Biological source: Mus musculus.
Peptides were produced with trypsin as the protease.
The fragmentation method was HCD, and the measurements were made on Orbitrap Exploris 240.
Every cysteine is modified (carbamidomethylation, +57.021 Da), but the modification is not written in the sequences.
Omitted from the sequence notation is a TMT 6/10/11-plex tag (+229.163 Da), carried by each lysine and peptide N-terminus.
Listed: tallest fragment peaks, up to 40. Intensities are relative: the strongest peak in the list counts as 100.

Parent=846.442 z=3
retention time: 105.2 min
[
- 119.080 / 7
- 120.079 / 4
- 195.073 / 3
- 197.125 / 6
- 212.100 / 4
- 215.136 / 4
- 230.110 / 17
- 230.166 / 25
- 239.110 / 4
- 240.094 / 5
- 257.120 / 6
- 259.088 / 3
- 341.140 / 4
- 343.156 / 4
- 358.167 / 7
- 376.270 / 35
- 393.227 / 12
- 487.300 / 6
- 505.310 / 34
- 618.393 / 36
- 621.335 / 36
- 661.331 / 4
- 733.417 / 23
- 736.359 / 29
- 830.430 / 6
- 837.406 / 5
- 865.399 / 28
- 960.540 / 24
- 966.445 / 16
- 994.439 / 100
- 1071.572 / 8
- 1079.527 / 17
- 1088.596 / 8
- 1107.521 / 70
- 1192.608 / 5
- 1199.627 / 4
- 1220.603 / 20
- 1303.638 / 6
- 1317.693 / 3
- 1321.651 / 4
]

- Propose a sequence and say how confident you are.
  YLN[+0.9840]DEELITQQLNDLEK
Est. probability: 98%

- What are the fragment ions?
  197.125 -> int IT-H2O; 212.100 -> int TQ-H2O; 215.136 -> int IT; 230.110 -> int TQ; 230.166 -> whole tag; 257.120 -> int QQ; 259.088 -> int EE; 343.156 -> int LND; 358.167 -> int TQQ; 376.270 -> y1; 393.227 -> b1; 487.300 -> y2-H2O; 505.310 -> y2; 618.393 -> y3; 621.335 -> b3; 733.417 -> y4; 736.359 -> b4; 830.430 -> y5-NH3; 837.406 -> a5; 865.399 -> b5; 960.540 -> y6; 966.445 -> a6; 994.439 -> b6; 1071.572 -> y7-NH3; 1079.527 -> a7; 1088.596 -> y7; 1107.521 -> b7; 1192.608 -> a8; 1199.627 -> y8-NH3; 1220.603 -> b8; 1303.638 -> b9-H2O; 1317.693 -> y9; 1321.651 -> b9